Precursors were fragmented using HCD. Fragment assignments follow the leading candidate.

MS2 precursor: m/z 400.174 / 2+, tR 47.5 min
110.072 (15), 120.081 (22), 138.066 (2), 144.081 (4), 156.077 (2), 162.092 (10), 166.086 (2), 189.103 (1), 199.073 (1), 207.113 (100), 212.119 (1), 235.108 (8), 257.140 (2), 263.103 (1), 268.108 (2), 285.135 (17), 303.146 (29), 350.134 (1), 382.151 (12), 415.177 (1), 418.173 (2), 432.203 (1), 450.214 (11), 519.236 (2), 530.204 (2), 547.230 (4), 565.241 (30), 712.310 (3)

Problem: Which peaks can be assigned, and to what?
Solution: y1 166.086; y2 303.146; y3 450.214; y4 565.241; y5 712.310; b2 235.108; b3 350.134; y2-H2O 285.135; y3-H2O 432.203; y4-H2O 547.230; a2 207.113; internal-FD 263.103; H immonium 110.072; F immonium 120.081

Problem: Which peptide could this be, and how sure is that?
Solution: SFDFHF
Match probability: 99%

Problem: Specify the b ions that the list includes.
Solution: b2 and b3.